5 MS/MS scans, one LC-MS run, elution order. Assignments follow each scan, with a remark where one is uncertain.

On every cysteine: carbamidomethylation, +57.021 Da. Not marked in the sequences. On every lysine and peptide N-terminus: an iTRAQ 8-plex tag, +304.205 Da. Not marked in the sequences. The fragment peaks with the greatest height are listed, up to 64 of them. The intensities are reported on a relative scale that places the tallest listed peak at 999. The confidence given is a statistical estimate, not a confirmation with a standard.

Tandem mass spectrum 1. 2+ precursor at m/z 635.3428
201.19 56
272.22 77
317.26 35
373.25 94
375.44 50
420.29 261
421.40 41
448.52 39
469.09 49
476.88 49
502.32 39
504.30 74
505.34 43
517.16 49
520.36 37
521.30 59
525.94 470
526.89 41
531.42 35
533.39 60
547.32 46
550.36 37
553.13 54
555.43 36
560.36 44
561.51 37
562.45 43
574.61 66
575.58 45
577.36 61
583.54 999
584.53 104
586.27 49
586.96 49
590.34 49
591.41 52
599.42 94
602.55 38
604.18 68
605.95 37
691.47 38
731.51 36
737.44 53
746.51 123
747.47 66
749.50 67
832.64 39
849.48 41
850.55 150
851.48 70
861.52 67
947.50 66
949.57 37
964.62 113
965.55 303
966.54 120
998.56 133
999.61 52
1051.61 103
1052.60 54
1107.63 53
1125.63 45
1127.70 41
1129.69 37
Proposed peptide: no confident match

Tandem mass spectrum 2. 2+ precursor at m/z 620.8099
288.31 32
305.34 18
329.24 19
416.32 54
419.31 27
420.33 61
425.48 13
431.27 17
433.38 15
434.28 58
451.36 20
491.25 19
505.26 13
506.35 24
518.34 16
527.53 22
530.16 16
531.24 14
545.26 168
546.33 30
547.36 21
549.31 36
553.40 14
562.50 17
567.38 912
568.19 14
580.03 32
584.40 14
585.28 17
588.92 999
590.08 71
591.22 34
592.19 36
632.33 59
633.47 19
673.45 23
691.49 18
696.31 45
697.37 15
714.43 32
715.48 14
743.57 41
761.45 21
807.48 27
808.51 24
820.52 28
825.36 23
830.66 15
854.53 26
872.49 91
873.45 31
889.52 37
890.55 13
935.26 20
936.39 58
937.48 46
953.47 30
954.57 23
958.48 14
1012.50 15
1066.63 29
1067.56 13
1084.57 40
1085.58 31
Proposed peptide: EM(ox)DEQIR (prob. 0.65) or another sequence or form (prob. 0.35)
What each peak is: 288.31 [y(2)], 416.32 [y(3)], 545.26 [y(4)], 434.28 [b(1)], 696.31 [b(3)], 825.36 [b(4)], 953.47 [b(5)], 1066.63 [b(6)], 936.39 [b(5)-NH3], 546.33 [y(4) 13C], 697.37 [b(3) 13C], 954.57 [b(5) 13C], 1067.56 [b(6) 13C]

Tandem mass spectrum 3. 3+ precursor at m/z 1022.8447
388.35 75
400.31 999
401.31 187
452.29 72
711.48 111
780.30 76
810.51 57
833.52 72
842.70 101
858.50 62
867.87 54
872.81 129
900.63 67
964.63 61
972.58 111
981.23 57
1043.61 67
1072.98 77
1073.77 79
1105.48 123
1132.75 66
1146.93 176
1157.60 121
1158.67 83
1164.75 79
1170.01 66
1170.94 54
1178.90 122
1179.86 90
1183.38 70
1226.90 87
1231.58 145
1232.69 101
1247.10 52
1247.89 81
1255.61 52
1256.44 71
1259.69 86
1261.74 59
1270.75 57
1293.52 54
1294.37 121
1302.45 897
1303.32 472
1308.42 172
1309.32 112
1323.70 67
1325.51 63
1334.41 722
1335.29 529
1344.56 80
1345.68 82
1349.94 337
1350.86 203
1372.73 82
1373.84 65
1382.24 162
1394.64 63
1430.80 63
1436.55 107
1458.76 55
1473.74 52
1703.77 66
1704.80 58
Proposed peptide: no peptide assigned

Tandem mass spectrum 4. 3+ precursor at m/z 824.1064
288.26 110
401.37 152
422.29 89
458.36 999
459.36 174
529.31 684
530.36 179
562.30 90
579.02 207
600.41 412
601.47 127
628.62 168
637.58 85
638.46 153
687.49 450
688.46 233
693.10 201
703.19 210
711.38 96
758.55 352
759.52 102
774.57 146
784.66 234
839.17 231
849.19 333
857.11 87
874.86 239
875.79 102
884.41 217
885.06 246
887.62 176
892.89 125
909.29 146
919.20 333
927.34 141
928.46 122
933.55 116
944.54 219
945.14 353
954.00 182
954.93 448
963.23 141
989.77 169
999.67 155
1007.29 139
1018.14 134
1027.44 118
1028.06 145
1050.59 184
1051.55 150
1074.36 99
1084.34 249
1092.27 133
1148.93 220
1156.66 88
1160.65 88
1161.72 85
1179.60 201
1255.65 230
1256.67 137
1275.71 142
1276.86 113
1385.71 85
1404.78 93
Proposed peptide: no peptide assigned

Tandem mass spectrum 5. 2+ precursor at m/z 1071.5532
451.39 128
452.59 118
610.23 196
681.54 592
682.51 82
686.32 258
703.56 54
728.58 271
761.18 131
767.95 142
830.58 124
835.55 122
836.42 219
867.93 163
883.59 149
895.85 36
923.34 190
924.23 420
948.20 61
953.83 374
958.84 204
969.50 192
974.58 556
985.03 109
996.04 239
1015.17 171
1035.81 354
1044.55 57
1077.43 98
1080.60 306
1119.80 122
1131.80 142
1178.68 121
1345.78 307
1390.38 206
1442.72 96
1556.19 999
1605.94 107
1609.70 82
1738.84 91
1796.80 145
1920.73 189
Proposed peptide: FRNHVMEGDWDK (prob. 0.50) or another sequence or form (prob. 0.50)
What each peak is: 451.39 [y(1)], 924.23 [y(5)], 767.95 [y(10)++], 958.84 [b(5)]

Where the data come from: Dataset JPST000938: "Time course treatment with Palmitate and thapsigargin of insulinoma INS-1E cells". Species sampled: Rattus rattus. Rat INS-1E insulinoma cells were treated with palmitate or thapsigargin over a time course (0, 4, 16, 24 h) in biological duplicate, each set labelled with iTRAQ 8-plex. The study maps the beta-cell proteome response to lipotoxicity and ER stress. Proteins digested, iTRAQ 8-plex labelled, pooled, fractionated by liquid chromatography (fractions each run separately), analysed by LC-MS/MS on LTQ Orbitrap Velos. Digested with trypsin. The peptide ions were fragmented by CID; the mass spectrometer was LTQ Orbitrap Velos. Fragment masses are of low resolution, good to about 0.5 m/z.